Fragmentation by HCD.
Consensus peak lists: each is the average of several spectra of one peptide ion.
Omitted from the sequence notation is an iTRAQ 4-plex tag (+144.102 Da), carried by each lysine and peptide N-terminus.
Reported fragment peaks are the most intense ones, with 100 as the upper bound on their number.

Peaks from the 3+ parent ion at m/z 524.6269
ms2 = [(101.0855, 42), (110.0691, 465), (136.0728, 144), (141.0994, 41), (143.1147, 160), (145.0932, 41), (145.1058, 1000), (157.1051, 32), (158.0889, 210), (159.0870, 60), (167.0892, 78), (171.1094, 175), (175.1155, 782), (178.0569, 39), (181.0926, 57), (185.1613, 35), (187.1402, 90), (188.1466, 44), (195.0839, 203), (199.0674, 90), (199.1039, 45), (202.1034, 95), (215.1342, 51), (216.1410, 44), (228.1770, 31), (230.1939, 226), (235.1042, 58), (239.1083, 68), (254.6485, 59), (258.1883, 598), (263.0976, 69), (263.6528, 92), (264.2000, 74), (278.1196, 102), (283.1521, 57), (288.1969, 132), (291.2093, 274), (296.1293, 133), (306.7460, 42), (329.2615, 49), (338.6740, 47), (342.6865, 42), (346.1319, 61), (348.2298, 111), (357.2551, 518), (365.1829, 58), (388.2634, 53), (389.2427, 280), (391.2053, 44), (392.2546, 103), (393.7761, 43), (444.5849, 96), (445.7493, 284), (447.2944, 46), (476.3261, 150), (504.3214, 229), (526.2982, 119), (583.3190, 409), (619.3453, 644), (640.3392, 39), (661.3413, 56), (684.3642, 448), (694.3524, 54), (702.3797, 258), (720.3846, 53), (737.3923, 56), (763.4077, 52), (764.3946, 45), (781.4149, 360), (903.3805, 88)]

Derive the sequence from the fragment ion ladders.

Precursor (3+) at m/z 524.6269: neutral mass 1570.859 Da.

Stepping through the y ions from the C-terminus, beginning from water plus a proton (19.018):
y1 175.1155: +156.0977 = R
y2 288.1969: +113.0814 = L/I
y3 389.2427: +101.0458 = T
y4 526.2982: +137.0555 = H
y5 583.3190: +57.0208 = G
y6 684.3642: +101.0452 = T
y7 781.4149: +97.0507 = P
What is left from the last y ion to MH+: 790.45 = unidentified residues

With a proton (1.007) as the starting point, the b ladder from the N-terminus reads:
b1 258.1883: +257.1810 = L/I with the terminal +144.10
b2 357.2551: +99.0668 = V
b3 504.3214: +147.0663 = F
b4 619.3453: +115.0239 = D
b5 720.3846: +101.0393 = T

Between the cleavages of b 720.3846 and y 781.4149, by the precursor mass: 71.07 = A

The peptide matched here is IVFDTAPTGHTLR; its mass is calculated as 1570.859 Da. The steps do not tell L from I, so the letters chosen there are not shown by the ladders.

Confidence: 0.99
Fragment matches: {"y1": 175.12, "y2": 288.20, "y3": 389.24, "y4": 526.30, "y4++": 263.65, "y5": 583.32, "y6": 684.36, "y6++": 342.69, "y7": 781.41, "b1": 258.19, "b2": 357.26, "b3": 504.32, "b4": 619.35, "b5": 720.38, "y1-H2O": 157.11, "y1-NH3": 158.09, "y4-H2O++": 254.65, "y7-H2O": 763.41, "y7-NH3": 764.39, "b5-H2O": 702.38, "a1": 230.19, "a2": 329.26, "a3": 476.33, "int. GH-CO": 167.09, "int. PT-CO": 171.11, "int. PT-H2O": 181.09, "int. TL-CO": 187.14, "int. GH": 195.08, "int. PT": 199.10, "int. TL": 215.13, "int. FD-CO": 235.10, "int. HT": 239.11, "int. FD": 263.10, "int. TGH-H2O": 278.12, "int. TGH": 296.13, "H immonium": 110.07, "intact tag": 145.11}